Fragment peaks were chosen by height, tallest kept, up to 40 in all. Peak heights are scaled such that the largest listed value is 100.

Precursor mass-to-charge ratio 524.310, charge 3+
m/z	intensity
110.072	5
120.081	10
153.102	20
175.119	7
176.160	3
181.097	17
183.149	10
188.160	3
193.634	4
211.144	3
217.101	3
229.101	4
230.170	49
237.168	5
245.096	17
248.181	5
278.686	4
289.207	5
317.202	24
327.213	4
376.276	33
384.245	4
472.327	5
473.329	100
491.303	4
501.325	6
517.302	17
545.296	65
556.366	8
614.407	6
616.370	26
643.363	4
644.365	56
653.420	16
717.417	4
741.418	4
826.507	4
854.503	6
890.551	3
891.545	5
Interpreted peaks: 473.329 -> y2, 545.296 -> b3, 644.365 -> b4, 230.170 -> cleaved tag, 376.276 -> y1, 616.370 -> a4, 317.202 -> b1, 245.096 -> int. PM(ox), 517.302 -> a3, 653.420 -> y4-64, 183.149 -> int. PL-28, 556.366 -> y3-64, 854.503 -> b6, 289.207 -> a1, 237.168 -> y2^2, 717.417 -> y4, 229.101 -> int. PM, 741.418 -> b5, 826.507 -> a6, 217.101 -> int. PM(ox)-28, 211.144 -> int. PL
Peptide call: (tmt)-SPMVPLPM(ox)PK(tmt) (confident)
Modified residues: a TMT 6/10/11-plex tag on the N-terminus, oxidation on M8 and a TMT 6/10/11-plex tag on K10; Chemical formula: C66[13C]8H125N13[15N]2O17S2; Explained intensity: 79%; Organism: Mus musculus; Neutral mass: 1569.908 Da

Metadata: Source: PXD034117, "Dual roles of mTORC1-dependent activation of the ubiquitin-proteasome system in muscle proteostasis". The sample was taken from Mus musculus. Sample conditions: material: skeletal muscle. Proteolytic enzyme: trypsin. The instrument in this experiment was Q Exactive HF.